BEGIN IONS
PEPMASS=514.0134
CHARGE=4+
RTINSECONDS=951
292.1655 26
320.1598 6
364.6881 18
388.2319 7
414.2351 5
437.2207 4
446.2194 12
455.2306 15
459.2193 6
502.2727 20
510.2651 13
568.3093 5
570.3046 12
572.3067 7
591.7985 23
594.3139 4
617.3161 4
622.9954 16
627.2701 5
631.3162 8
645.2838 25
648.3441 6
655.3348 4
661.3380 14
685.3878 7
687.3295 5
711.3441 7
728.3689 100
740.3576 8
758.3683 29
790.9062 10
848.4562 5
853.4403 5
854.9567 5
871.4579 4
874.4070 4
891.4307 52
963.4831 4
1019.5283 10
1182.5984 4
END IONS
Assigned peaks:
388.2319 → y3
502.2727 → y4
631.3162 → y5
728.3689 → y6
364.6881 → y6²⁺
891.4307 → y7
446.2194 → y7²⁺
1019.5283 → y8
510.2651 → y8²⁺
1182.5984 → y9
591.7985 → y9²⁺
648.3441 → y10²⁺
790.9062 → y13²⁺
854.9567 → y14²⁺
570.3046 → y14³⁺
622.9954 → y16³⁺
661.3380 → y17³⁺
645.2838 → b7
758.3683 → b8
871.4579 → b9
711.3441 → y6-NH3
874.4070 → y7-NH3
627.2701 → b7-H2O
740.3576 → b8-H2O
853.4403 → b9-H2O
292.1655 → YK internal
414.2351 → KGDI internal
455.2306 → YKY internal
568.3093 → IYKY internal
Assignment: ADSAKGDIIYKYPENNVR
Match confidence: near certain
Modified residues: none | Elemental formula: C90H141N25O30 | Monoisotopic mass: 2052.0276 Da | Precursor error: -1.5 ppm | Explained intensity: 89% | Backbone bonds with an ion: 13 of 17 | Species: Myxococcus xanthus | Precursor neutral mass: 2052.024 Da

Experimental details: The sample was sourced from Myxococcus xanthus DK 1622. Sample details: strain: DK1622 background; material: cells. Digestion: trypsin. How were the spectra acquired? On Orbitrap Exploris 480, using HCD.